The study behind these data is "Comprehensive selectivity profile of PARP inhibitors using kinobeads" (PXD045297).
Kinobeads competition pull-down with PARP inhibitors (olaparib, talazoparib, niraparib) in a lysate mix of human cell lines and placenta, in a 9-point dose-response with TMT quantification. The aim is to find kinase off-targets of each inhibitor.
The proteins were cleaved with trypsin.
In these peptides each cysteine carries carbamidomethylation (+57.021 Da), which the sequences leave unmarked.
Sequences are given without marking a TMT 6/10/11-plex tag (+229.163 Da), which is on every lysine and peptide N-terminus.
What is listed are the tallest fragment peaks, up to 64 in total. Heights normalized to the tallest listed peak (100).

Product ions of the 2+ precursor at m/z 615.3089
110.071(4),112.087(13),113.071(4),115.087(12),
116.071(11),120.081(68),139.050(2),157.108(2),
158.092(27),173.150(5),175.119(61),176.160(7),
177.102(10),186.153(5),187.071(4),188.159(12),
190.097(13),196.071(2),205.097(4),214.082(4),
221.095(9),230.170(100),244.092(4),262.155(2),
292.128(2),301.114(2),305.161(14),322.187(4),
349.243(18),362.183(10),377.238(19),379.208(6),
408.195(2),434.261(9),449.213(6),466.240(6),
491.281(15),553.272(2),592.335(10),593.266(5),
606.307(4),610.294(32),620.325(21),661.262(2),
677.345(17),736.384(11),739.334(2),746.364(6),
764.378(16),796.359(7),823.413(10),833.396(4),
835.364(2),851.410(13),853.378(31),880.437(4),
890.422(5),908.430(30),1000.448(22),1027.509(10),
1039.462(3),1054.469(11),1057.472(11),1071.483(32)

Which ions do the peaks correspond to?
* 230.170 = tag ion
* 120.081 = Imm-F
* 175.119 = y1
* 610.294 = y6
* 853.378 = y9
* 908.430 = b8
* 158.092 = y1-17
* 620.325 = b4
* 377.238 = b1
* 349.243 = a1
* 677.345 = b5
* 764.378 = b6
* 491.281 = b3
* 305.161 = y2-17
* 851.410 = b7
* 112.087 = Imm-R-17
* 736.384 = a6
* 177.102 = internal GF-28
* 823.413 = a7
* 362.183 = y3-17
* 434.261 = b2
* 796.359 = y8
* 746.364 = b6-18
* 466.240 = y4
* 379.208 = y3
* 449.213 = y4-17
* 890.422 = b8-18
* 593.266 = y6-17
* 880.437 = a8
* 606.307 = precursor-18^2
* 205.097 = internal GF
* 322.187 = y2
* 187.071 = internal GE
* 833.396 = b7-18
* 244.092 = internal GGE
* 157.108 = y1-18
* 301.114 = internal GGEG
* 835.364 = y9-18
* 739.334 = y7
* 292.128 = internal SGF
* 553.272 = y5

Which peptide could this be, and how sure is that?
FGGEGSSGFR
Chance of being right: 99%

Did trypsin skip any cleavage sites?
Zero missed sites.

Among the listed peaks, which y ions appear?
y1, y2, y3, y4, y5, y6, y7, y8 and y9.

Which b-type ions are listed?
b1, b2, b3, b4, b5, b6, b7 and b8.

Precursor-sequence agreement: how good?
Referenced to the computed m/z of 615.3092, the error is -0.6 ppm.